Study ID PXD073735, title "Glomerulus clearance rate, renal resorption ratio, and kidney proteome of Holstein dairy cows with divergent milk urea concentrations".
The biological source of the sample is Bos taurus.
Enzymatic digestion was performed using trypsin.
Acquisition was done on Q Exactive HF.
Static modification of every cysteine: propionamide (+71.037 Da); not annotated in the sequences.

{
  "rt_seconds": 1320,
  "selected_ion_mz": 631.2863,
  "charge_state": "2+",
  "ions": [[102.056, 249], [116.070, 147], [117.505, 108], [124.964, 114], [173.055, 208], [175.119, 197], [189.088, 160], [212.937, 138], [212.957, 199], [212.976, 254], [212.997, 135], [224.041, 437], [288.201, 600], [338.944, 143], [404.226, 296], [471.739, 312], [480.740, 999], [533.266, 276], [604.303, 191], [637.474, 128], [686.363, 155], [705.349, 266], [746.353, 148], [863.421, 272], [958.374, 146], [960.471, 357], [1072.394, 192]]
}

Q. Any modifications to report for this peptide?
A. No.

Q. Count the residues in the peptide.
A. A total of 12 residues.

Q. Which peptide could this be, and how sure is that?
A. GDEPGTTNSDLR (confidence 99%)

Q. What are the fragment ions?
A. y9^2 (480.740), y2 (288.201), y9 (960.471), y9-H2O^2 (471.739), y8 (863.421), y6 (705.349), Imm-E (102.056), b2 (173.055), y1 (175.119), y5 (604.303)

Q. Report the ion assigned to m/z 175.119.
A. m/z 175.119: y1, the last residue (R), charge 1+.

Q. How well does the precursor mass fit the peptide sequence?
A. A theoretical m/z of 631.2864 puts the error at -0.1 ppm.

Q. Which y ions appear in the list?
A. y1, y2, y5, y6, y8 and y9.